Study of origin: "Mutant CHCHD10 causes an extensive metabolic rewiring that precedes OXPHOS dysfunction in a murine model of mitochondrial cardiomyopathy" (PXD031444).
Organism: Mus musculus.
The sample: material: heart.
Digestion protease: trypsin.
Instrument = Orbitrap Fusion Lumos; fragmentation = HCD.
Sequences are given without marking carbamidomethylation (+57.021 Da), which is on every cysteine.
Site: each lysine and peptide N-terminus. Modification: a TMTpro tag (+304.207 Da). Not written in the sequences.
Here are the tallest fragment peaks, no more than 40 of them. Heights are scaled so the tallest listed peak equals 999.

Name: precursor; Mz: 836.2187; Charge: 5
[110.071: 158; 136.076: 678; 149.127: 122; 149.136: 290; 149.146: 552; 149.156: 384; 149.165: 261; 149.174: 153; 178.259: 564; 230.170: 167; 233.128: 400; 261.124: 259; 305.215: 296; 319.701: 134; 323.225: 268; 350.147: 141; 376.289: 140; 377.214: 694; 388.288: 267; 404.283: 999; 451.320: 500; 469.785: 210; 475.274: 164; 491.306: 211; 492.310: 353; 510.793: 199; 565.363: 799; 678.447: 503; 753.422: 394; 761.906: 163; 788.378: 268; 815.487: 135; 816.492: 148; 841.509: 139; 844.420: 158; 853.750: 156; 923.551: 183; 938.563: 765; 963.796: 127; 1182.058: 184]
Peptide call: VPHDPVALEEHFRDDDEGPVSNQGYMPYLNK
Probability: 0.90
Runners-up: none
Modifications: only the fixed ones | Molecular formula: C173[13C]14H280N44[15N]4O58S | Calculated mass: 4176.0508 Da | Error: +1.5 ppm | Bond coverage: 12 of 30 | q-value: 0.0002 | Protein: Switch-associated protein 70 (Swap70, Q6A028) | Residues: 45-75 | Species: Mus musculus
Assigned peaks: 404.283 b1 | 565.363 y2 | 938.563 y5 | 377.214 b4^2 | 136.076 imm. Y | 678.447 y3 | 451.320 y1 | 233.128 internal PY-CO | 753.422 b4 | 305.215 intact tag | 788.378 b18^3 | 261.124 internal PY | 469.785 y5^2 | 510.793 b7^2 | 1182.058 b18^2 | 475.274 b6^2 | 110.071 imm. H | 853.750 b20^3 | 350.147 internal PHD | 376.289 a1 | 841.509 y4 | 319.701 b3^2